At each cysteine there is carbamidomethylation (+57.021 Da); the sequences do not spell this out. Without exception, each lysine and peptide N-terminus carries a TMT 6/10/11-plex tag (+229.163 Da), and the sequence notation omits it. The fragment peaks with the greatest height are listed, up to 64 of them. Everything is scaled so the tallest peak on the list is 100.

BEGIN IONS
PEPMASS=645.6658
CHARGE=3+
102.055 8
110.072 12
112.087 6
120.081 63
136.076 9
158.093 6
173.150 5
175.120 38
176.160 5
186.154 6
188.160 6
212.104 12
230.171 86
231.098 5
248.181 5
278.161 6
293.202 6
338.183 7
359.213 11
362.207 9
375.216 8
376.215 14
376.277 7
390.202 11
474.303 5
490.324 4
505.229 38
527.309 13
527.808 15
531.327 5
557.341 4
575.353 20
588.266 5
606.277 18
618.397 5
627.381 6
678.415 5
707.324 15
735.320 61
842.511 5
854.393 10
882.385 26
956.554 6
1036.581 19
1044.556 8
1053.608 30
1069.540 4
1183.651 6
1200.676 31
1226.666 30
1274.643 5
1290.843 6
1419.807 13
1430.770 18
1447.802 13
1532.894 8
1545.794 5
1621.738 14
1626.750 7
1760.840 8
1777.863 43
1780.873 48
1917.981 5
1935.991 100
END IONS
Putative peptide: CDTEFPNFKYR [firm]
Formula: C82[13C]8H133N19[15N]2O24S
Calculated mass: 1933.9762 Da
Share of listed intensity explained: 56%
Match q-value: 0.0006
Protein match: Replication protein A 70 kDa DNA-binding subunit (RPA1, P27694)
Position in protein: 503-513
Observed mass: 1933.976 Da
Residues whose order the peaks leave open: F8-K9
Identified fragments:
102.055 → Imm-E
112.087 → Imm-R-NH3
120.081 → Imm-F
136.076 → Imm-Y
158.093 → y1-NH3+
175.120 → y1+
212.104 → int PN
230.171 → tag ion
231.098 → int TE
338.183 → y2+
362.207 → a1+
390.202 → b1+
505.229 → b2+
527.309 → y6++
527.808 → y6++ M+1
588.266 → b3-H2O+
606.277 → b3+
678.415 → y3-NH3+
707.324 → a4+
735.320 → b4+
842.511 → y4+
854.393 → a5+
882.385 → b5+
956.554 → y5+
1036.581 → y6-NH3+
1053.608 → y6+
1183.651 → y7-NH3+
1200.676 → y7+
1430.770 → y9+
1545.794 → y10+

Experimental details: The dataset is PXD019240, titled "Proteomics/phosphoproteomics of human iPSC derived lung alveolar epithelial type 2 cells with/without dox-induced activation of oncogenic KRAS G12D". Sample source (organism): Homo sapiens. Sample details: strain: iPSC line with NKX2-1 GFP and SFTPC tdTomato reporters; material: iPSC-derived alveolar epithelial type 2 cells; genotype: doxycycline-inducible KRAS G12D in AAVS1; extract: whole proteome; tmt mix: doxycycline vs vehicle. Digestion of the proteins employed trypsin. The spectra were recorded on Q Exactive HF-X. Where isotope peaks gave a fragment's charge, it was converted to its singly charged m/z.